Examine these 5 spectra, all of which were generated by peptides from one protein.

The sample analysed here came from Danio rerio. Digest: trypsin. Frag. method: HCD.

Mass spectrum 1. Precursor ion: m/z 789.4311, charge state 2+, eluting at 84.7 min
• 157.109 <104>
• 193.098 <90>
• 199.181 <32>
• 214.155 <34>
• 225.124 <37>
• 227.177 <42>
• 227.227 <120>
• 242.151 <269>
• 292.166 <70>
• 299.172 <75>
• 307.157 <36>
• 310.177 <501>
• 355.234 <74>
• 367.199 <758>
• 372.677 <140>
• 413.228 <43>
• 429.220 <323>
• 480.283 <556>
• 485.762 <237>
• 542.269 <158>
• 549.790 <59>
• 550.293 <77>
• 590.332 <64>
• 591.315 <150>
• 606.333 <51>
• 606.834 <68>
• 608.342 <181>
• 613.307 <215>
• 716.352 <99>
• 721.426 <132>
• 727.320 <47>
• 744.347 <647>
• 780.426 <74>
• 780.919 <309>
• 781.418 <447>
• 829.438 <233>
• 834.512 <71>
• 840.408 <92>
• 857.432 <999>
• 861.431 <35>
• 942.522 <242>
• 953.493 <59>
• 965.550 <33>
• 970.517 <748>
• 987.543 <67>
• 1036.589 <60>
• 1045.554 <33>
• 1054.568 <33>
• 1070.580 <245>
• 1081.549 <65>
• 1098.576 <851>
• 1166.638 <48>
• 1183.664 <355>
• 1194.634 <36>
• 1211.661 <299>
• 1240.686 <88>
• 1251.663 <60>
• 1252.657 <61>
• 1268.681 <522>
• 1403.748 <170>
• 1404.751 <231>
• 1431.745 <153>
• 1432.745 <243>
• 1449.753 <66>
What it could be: {"RNAAEAMLLQLGYK": 0.99}
Identified fragments: 199.181 (int LL-28); 214.155 (int LQ-28); 227.177 (int LL); 242.151 (int LQ); 292.166 (y2-18); 299.172 (int QLG); 310.177 (y2); 355.234 (int LLQ); 367.199 (y3); 372.677 (b7^2); 413.228 (b4); 429.220 (b8^2); 480.283 (y4); 485.762 (b9^2); 542.269 (b5); 549.790 (b10^2); 550.293 (b10^2 M+1); 591.315 (y5-17); 606.333 (b11^2); 606.834 (b11^2 M+1); 608.342 (y5); 613.307 (b6); 716.352 (a7); 721.426 (y6); 727.320 (b7-17); 744.347 (b7); 780.426 (precursor-18^2); 780.919 (precursor-17^2); 781.418 (precursor-17^2 M+1); 829.438 (a8); 834.512 (y7); 840.408 (b8-17); 857.432 (b8); 942.522 (a9); 953.493 (b9-17); 965.550 (y8); 970.517 (b9); 1036.589 (y9); 1070.580 (a10); 1081.549 (b10-17); 1098.576 (b10); 1183.664 (a11); 1194.634 (b11-17); 1211.661 (b11); 1240.686 (a12); 1251.663 (b12-17); 1252.657 (b12-17 M+1); 1268.681 (b12); 1403.748 (y13-18); 1404.751 (y13-18 M+1); 1431.745 (b13); 1432.745 (b13 M+1)

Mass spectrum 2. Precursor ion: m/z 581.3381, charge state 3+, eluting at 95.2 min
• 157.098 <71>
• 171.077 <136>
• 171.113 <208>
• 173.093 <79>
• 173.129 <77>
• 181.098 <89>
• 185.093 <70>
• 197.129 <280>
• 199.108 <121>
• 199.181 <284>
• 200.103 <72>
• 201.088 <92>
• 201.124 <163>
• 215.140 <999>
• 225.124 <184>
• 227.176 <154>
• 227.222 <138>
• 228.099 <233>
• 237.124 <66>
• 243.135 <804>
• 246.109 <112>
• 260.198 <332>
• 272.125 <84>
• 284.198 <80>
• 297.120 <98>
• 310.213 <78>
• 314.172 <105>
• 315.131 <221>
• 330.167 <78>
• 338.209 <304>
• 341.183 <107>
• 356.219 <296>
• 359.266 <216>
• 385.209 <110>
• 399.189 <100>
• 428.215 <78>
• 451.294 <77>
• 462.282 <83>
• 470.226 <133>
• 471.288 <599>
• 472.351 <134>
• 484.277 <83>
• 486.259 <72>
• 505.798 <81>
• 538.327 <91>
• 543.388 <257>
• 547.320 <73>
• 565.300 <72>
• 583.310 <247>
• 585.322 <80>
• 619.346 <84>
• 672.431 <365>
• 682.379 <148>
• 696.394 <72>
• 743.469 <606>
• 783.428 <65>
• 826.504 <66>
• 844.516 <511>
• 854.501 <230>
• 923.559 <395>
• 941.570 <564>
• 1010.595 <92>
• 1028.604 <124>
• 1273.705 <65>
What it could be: {"ELLLSGTSPTAEALVLK": 0.99}
Identified fragments: 157.098 (int SP-28); 171.113 (int PT-28); 173.093 (int TA); 173.129 (int LS-28); 181.098 (int PT-18); 185.093 (int SP); 199.108 (int PT); 199.181 (int LL-28); 201.088 (int AE); 201.124 (int LS); 215.140 (a2); 225.124 (b2-18); 227.176 (int LL); 228.099 (int SGT-18); 243.135 (b2); 246.109 (int SGT); 260.198 (y2); 272.125 (int AEA); 284.198 (int ALV); 314.172 (int EAL); 338.209 (b3-18); 356.219 (b3); 359.266 (y3); 385.209 (int AEAL); 399.189 (int PTAE); 451.294 (b4-18); 462.282 (y9-18^2); 470.226 (int PTAEA); 471.288 (y9^2); 472.351 (y4); 505.798 (y10-18^2); 538.327 (b5-18); 543.388 (y5); 583.310 (int PTAEAL); 585.322 (y12-17^2); 672.431 (y6); 696.394 (b7-18); 743.469 (y7); 783.428 (b8-18); 826.504 (y8-18); 844.516 (y8); 923.559 (y9-18); 941.570 (y9); 1010.595 (y10-18); 1028.604 (y10); 1273.705 (y13)

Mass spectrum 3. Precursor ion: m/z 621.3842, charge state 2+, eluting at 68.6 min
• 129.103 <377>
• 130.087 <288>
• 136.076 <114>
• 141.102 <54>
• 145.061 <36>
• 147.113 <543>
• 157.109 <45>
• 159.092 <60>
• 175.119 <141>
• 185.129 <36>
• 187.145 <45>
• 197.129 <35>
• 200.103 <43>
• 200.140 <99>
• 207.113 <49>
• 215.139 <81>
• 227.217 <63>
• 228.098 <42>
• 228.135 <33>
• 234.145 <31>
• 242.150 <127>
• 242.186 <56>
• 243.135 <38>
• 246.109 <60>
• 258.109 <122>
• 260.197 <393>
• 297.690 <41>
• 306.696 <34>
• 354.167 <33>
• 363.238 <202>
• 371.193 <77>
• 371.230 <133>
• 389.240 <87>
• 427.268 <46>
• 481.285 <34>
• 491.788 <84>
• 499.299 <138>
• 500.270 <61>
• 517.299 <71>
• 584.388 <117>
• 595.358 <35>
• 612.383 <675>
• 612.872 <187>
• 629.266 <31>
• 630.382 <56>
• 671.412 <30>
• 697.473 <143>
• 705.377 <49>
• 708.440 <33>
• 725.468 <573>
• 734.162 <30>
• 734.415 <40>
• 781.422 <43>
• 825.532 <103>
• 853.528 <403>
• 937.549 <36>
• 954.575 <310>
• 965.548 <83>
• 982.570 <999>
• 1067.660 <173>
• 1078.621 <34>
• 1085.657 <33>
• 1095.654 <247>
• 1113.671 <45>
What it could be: {"RAALSILQELK": 0.99}
Identified fragments: 129.103 (y1-18); 130.087 (y1-17); 147.113 (y1); 185.129 (int AL); 215.139 (int EL-28); 242.150 (int LQ); 242.186 (y2-18); 243.135 (int EL); 258.109 (int QE); 260.197 (y2); 297.690 (b6-18^2); 306.696 (b6^2); 363.238 (b7^2); 371.193 (int LQE); 371.230 (y3-18); 389.240 (y3); 427.268 (b8^2); 481.285 (b5-18); 491.788 (b9^2); 499.299 (b5); 500.270 (y4-17); 517.299 (y4); 584.388 (a6); 595.358 (b6-17); 612.383 (b6); 612.872 (precursor-17^2); 630.382 (y5); 697.473 (a7); 708.440 (b7-17); 725.468 (b7); 825.532 (a8); 853.528 (b8); 954.575 (a9); 965.548 (b9-17); 982.570 (b9); 1067.660 (a10); 1078.621 (b10-17); 1085.657 (y10); 1095.654 (b10)

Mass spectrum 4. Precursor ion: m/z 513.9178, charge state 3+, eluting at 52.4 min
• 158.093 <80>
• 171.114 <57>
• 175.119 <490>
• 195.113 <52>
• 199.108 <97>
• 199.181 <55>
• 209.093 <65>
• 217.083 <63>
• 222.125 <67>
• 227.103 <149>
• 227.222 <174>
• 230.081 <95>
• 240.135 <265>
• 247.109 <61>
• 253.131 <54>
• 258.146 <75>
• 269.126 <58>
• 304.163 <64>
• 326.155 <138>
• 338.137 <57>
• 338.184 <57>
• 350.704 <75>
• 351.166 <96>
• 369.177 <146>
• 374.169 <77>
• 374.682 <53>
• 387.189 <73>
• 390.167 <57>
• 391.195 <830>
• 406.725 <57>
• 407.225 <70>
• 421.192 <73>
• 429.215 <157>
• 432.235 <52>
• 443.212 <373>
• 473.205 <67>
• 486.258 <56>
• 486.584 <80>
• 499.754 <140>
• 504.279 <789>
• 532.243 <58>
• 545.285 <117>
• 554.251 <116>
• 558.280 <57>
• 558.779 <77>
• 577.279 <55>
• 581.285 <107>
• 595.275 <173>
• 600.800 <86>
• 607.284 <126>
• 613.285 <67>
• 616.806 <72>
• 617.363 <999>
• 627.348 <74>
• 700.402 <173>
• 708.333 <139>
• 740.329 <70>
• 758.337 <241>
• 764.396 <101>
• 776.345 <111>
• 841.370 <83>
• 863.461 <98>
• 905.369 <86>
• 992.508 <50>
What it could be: {"EKEPEYM(ox)LLSER": 0.99}
Identified fragments: 158.093 (y1-17); 175.119 (y1); 199.108 (int EP-28); 209.093 (int EP-18); 217.083 (int SE); 227.103 (int EP); 240.135 (b2-18); 258.146 (b2); 304.163 (y2); 369.177 (b3-18); 374.169 (y3-17); 387.189 (b3); 390.167 (int PEY); 391.195 (y3); 504.279 (y4); 545.285 (y9-64^2); 577.279 (y9^2); 595.275 (b5-18); 613.285 (b5); 617.363 (y5); 700.402 (y6-64); 758.337 (b6-18); 764.396 (y6); 776.345 (b6); 863.461 (y7-64); 905.369 (b7-18); 992.508 (y8-64)

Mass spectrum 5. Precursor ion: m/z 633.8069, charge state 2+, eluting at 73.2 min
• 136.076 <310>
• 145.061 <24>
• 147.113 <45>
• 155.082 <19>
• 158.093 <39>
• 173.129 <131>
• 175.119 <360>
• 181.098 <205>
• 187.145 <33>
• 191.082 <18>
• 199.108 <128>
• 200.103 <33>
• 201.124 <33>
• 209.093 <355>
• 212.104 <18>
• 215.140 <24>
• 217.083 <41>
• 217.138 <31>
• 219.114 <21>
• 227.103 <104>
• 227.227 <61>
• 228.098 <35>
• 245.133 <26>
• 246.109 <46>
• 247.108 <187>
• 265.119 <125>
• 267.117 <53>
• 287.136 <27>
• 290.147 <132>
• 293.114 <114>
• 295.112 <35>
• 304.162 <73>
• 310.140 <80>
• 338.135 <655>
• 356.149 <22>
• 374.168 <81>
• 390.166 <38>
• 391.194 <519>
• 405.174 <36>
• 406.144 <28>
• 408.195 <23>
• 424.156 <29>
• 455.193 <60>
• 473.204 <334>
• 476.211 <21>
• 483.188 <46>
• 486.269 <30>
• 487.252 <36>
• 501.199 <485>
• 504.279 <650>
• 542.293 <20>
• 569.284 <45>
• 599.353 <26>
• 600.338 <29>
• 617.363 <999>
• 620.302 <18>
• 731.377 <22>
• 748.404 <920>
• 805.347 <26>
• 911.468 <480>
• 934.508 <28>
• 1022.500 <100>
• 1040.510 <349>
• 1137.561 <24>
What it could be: {"EPEYMLLSER": 0.99}
Identified fragments: 136.076 (immonium Y); 158.093 (y1-17); 173.129 (int LS-28); 175.119 (y1); 199.108 (a2); 201.124 (int LS); 209.093 (b2-18); 217.083 (int SE); 217.138 (int ML-28); 227.103 (b2); 245.133 (int ML); 265.119 (int EY-28); 267.117 (int YM-28); 287.136 (y2-17); 293.114 (int EY); 295.112 (int YM); 304.162 (y2); 338.135 (b3-18); 356.149 (b3); 374.168 (y3-17); 390.166 (int PEY); 391.194 (y3); 406.144 (int EYM-18); 408.195 (int YML); 424.156 (int EYM); 486.269 (y4-18); 487.252 (y4-17); 501.199 (b4-18); 504.279 (y4); 569.284 (y9^2); 599.353 (y5-18); 600.338 (y5-17); 617.363 (y5); 731.377 (y6-17); 748.404 (y6); 911.468 (y7); 1022.500 (y8-18); 1040.510 (y8); 1137.561 (y9)

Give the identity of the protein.
Double-stranded RNA-binding protein Staufen homolog 2 (stau2, Q7ZW47).

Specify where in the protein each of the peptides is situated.
RAALSILQELK (263-273), EKEPEYMLLSER (321-332), EPEYMLLSER (323-332), RNAAEAMLLQLGYK (363-376), ELLLSGTSPTAEALVLK (465-481).

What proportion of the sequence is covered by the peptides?
Covered: 54 of 606 residues = 9%.